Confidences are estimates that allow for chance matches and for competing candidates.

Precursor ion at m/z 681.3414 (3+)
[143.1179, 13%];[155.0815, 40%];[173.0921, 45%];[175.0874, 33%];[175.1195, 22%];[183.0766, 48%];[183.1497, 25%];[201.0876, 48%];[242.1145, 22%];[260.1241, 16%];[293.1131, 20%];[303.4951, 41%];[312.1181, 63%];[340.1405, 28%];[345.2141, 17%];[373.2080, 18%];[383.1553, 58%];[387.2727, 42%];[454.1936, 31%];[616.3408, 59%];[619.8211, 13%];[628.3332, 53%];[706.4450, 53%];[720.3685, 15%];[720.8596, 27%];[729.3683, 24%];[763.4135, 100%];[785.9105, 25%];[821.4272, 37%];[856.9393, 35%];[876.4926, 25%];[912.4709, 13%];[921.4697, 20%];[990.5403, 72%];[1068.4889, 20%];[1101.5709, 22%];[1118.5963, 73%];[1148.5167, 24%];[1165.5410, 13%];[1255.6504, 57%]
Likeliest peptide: EAEAALW[Oxidation]HQNLFNDLVR
ID confidence: fairly high, 90%
Molecular formula: C91H136N26O28
Calculated mass: 2041.0017 Da
Share of listed intensity explained: 78%
Bond coverage: 13 of 16
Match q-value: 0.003
Protein match: Pyruvate kinase (Pyk, O62619)
Position in protein: 387-403
Precursor neutral mass: 2041.002 Da
Stretches of unproven order: E1-A2, N13-D14, L15-V16
Fragment matches:
[143.1179, 13%] ?;[155.0815, 40%] ?;[173.0921, 45%] a2;[175.0874, 33%] ?;[175.1195, 22%] y1;[183.0766, 48%] b2-H2O;[183.1497, 25%] ?;[201.0876, 48%] b2;[242.1145, 22%] ?;[260.1241, 16%] ?;[293.1131, 20%] ?;[303.4951, 41%] ?;[312.1181, 63%] b3-H2O;[340.1405, 28%] int. W[Oxidation]H;[345.2141, 17%] ?;[373.2080, 18%] y6-H2O++;[383.1553, 58%] b4-H2O;[387.2727, 42%] y3;[454.1936, 31%] b5-H2O;[616.3408, 59%] y5;[619.8211, 13%] y10-NH3++;[628.3332, 53%] y10++;[706.4450, 53%] ?;[720.3685, 15%] y11-H2O++;[720.8596, 27%] y11-NH3++;[729.3683, 24%] y11++;[763.4135, 100%] y6;[785.9105, 25%] y12++;[821.4272, 37%] y13++;[856.9393, 35%] y14++;[876.4926, 25%] y7;[912.4709, 13%] y15-H2O++;[921.4697, 20%] y15++;[990.5403, 72%] y8;[1068.4889, 20%] ?;[1101.5709, 22%] y9-NH3;[1118.5963, 73%] y9;[1148.5167, 24%] b10-H2O;[1165.5410, 13%] ?;[1255.6504, 57%] y10

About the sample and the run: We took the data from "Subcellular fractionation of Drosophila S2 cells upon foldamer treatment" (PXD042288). Source species: Drosophila melanogaster. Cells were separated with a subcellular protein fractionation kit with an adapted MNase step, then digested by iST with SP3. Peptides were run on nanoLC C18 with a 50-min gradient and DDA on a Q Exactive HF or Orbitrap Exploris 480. Recorded for this sample: material: cultured cells; medium: Schneider's Drosophila medium; time: 48 h. The digestion used trypsin. Spectra were acquired by HCD fragmentation; the instrument was Q Exactive HF.